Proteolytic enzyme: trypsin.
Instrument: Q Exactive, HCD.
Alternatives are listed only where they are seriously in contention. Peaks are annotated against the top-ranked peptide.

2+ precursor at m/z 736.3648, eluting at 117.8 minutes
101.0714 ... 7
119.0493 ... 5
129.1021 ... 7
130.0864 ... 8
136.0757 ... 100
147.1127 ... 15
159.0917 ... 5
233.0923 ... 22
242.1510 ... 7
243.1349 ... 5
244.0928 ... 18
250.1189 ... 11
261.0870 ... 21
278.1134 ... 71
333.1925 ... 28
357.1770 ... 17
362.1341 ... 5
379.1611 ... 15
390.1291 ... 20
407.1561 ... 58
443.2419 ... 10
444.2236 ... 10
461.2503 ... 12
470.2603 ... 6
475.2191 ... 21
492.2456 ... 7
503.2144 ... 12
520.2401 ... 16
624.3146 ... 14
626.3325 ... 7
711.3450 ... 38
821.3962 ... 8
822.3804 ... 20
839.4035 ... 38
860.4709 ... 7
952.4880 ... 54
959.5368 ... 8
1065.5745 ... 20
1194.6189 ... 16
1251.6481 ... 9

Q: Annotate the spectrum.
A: y1 +K at 147.1127 | y2 +W at 333.1925 | y3 +Q at 461.2503 | y4 +Y at 624.3146 | y5 +S at 711.3450 | y6 +Q at 839.4035 | y7 +L at 952.4880 | y8 +L at 1065.5745 | y9 +E at 1194.6189 | b2 +YN at 278.1134 | b3 +E at 407.1561 | b4 +L at 520.2401 | y1-H2O at 129.1021 | y1-NH3 at 130.0864 | y3-H2O at 443.2419 | y3-NH3 at 444.2236 | y6-H2O at 821.3962 | y6-NH3 at 822.3804 | b2-NH3 at 261.0870 | b3-NH3 at 390.1291 | b4-NH3 at 503.2144 | a2 at 250.1189 | a3 at 379.1611 | a4 at 492.2456 | internal LQ at 242.1510 | internal EL at 243.1349 | internal NE at 244.0928 | internal NEL at 357.1770 | internal NELL at 470.2603 | imm. Q at 101.0714 | imm. Y at 136.0757 | imm. W at 159.0917

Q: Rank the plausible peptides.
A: YNELLQSYQWK (0.99)

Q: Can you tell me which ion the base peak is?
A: The signal at m/z 136.0757 corresponds to imm. Y, namely the immonium ion of tyrosine.

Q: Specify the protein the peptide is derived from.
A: Clusterin (CLU, A0A5F7ZJ02), residues 381 to 391.

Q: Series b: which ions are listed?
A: b2, b3 and b4.

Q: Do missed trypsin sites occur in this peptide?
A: None present.